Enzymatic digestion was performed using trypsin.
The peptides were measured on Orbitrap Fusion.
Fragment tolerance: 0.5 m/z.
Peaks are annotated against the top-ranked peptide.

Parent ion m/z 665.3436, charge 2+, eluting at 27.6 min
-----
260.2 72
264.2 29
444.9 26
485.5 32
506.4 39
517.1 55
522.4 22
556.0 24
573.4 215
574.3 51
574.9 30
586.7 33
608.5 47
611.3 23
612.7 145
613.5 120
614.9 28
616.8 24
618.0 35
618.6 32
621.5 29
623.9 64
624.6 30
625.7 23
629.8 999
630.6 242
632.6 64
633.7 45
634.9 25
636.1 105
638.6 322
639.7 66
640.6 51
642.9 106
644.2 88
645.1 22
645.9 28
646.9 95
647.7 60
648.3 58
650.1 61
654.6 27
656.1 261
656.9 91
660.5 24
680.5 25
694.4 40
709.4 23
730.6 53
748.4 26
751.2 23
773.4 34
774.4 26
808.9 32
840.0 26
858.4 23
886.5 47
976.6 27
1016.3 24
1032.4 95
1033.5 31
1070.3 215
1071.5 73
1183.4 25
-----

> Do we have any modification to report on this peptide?
No.

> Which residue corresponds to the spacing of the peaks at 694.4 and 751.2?
The residue matching the gap of 56.8 is glycine (G), residue mass 57.0.

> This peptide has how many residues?
13 residues.

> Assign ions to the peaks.
656.1 p-H2O 2+ | 1070.3 b11 | 573.4 y11 2+ | 636.1 y6 | 1032.4 y10 | 1071.5 b11 13C | 260.2 y2 | 694.4 b7 | 773.4 y7 | 1033.5 y10 13C | 1183.4 b12 | 751.2 b8

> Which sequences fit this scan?
1) LAIGSDHGGFDLK, 99%

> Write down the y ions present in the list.
y2, y6, y7, y10 and y11.

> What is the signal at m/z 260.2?
m/z 260.2 corresponds to y2, i.e. the last 2 residues (LK), charge 1+.

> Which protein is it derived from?
Ribose 5-phosphate isomerase B (rpiB, A0ABT5UTM5), residues 3 to 15 (not unique: other genes encoding it, 1).